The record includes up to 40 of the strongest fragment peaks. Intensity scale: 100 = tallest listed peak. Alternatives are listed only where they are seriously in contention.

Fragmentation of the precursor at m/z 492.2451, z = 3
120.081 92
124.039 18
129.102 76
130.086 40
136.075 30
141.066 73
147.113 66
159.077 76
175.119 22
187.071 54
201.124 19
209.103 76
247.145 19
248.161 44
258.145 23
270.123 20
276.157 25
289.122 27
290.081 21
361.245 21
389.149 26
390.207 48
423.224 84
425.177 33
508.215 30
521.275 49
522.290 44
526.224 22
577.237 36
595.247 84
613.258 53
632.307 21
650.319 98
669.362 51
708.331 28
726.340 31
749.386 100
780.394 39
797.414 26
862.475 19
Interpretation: HATDTSLVEC[Carbamidomethyl]LTK
Match probability: 99%
Modified residues: carbamidomethylation on C10
Molecular formula: C61H103N17O23S
Intensity explained: 59%
Organism: Bos taurus
Measured neutral mass: 1473.713 Da
Stretches of unproven order: H1-A2, T3-D4
Assigned peaks: 749.386 -> y6+, 650.319 -> y5+, 423.224 -> y7-NH3++, 595.247 -> b6-H2O+, 209.103 -> b2+, 129.102 -> y1-H2O+, 147.113 -> y1+, 613.258 -> b6+, 521.275 -> y4+, 248.161 -> y2+, 130.086 -> y1-NH3+, 425.177 -> b4+, 726.340 -> b7+, 508.215 -> b5-H2O+, 708.331 -> b7-H2O+, 389.149 -> internal-VEC[Carbamidomethyl], 526.224 -> b5+, 361.245 -> y3+, 632.307 -> y5-H2O+, 290.081 -> internal-EC[Carbamidomethyl], 862.475 -> y7+, 201.124 -> internal-SL

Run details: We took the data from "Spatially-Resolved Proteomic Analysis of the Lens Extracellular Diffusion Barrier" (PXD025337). Organism: Bos taurus. The digest was prepared with trypsin. Spectra were recorded on Q Exactive Plus using HCD fragmentation.